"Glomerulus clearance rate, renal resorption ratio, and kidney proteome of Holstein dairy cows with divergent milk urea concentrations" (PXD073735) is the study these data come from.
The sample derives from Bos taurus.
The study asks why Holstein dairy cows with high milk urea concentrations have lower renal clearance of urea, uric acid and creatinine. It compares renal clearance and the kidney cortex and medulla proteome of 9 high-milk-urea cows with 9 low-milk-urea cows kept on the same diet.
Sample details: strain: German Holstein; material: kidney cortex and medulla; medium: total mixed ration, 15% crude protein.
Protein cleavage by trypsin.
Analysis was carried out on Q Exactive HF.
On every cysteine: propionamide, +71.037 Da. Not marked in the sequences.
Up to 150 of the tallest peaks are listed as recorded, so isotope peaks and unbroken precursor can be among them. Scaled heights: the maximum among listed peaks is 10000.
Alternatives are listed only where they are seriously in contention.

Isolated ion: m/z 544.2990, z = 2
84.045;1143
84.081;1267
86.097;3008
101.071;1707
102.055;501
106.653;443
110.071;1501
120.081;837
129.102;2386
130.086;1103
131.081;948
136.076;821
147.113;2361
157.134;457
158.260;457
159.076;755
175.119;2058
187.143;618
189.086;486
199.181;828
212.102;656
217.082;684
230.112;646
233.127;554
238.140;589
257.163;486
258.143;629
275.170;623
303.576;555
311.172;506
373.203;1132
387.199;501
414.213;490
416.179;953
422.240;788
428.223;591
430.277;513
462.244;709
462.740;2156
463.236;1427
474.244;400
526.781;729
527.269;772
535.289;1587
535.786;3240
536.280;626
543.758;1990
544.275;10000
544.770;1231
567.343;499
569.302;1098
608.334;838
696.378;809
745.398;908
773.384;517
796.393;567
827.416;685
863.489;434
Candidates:
#1 QTIHSVFQK (prob. 99%)
Modified residues: none; Chemical formula: C49H78N14O14; Explained intensity: 47%; Cleavages seen: 6 of 8; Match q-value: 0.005; From protein: ATP binding cassette subfamily D member 3 (ABCD3, A0A3Q1LG95); Protein positions: 290-298; Species: Bos taurus; Observed mass: 1086.583 Da; Residues the ladder does not order: Q1-T2, S5-V6
Fragment assignments: 84.05 (imm(Q-NH3)), 84.08 (imm(K-NH3)), 86.10 (imm(L/I)), 101.07 (a1), 110.07 (imm(H)), 120.08 (imm(F)), 129.10 (y1-H2O), 130.09 (y1-NH3), 147.11 (y1), 212.10 (b2-H2O), 230.11 (b2), 258.14 (y2-NH3), 275.17 (y2), 373.20 (y6^2), 422.24 (y3), 462.24 (b4-H2O), 462.74 (b8-NH3^2), 463.24 (b4-NH3), 535.29 (precursor-H2O^2), 535.79 (precursor-NH3^2), 608.33 (y5), 745.40 (y6), 796.39 (b7-NH3)